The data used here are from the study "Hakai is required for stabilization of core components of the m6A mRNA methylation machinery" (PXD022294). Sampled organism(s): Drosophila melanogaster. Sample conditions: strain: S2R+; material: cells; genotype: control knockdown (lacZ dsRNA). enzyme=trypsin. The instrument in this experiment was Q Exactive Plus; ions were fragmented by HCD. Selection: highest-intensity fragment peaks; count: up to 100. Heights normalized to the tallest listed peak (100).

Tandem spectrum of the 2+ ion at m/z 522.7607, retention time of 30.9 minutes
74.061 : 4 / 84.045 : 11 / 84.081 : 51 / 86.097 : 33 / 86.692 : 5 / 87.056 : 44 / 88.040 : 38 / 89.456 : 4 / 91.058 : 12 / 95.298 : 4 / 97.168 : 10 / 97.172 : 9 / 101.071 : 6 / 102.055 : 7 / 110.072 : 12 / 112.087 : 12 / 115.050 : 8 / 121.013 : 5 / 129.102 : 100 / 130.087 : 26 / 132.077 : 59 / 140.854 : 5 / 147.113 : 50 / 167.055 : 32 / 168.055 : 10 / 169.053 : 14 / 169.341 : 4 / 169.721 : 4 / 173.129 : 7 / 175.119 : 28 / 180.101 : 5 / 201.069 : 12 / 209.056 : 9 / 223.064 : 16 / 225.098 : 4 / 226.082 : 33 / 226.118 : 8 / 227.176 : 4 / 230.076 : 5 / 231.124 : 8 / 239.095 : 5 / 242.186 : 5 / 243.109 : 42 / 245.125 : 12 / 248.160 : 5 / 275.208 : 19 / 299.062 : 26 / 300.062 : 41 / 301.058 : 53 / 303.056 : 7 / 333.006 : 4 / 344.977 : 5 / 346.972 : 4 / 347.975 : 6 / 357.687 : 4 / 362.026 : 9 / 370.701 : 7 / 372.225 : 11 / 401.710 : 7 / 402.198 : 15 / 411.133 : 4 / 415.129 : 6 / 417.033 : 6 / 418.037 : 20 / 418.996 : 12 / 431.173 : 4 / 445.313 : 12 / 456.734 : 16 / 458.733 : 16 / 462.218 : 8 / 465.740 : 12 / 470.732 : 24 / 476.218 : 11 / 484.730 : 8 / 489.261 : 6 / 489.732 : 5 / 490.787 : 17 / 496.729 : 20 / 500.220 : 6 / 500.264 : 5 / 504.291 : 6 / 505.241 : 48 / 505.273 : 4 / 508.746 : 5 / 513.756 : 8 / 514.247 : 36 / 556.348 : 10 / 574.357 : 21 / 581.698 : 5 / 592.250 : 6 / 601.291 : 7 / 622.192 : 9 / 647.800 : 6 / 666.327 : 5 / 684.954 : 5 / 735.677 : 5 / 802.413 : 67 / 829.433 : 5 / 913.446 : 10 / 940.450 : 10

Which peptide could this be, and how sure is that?
NQC[Nethylmaleimide]EGIKK
Estimated confidence: 99%
Next best: n/a

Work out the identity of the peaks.
immonium E-H2O 84.045; immonium K-NH3 84.081; immonium L/I 86.097; a1 87.056; immonium Q 101.071; immonium E 102.055; y1-H2O 129.102; y1-NH3 130.087; y1 147.113; b2-H2O 225.098; b2-NH3 226.082; b2 243.109; y2 275.208; y6²⁺ 401.710; internal C[Nethylmaleimide]EG 415.129; y4 445.313; y7-H2O²⁺ 456.734; y7²⁺ 465.740; p-H2O²⁺ 513.756; p-NH3²⁺ 514.247; y5-H2O 556.348; y5 574.357; y6 802.413; y7-NH3 913.446

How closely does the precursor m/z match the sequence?
The mass error is -0.1 ppm, as the calculated m/z is 522.7608.

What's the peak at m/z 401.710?
You are looking at y6²⁺ at m/z 401.710, which corresponds to the last 6 residues (CEGIKK), charge 2+.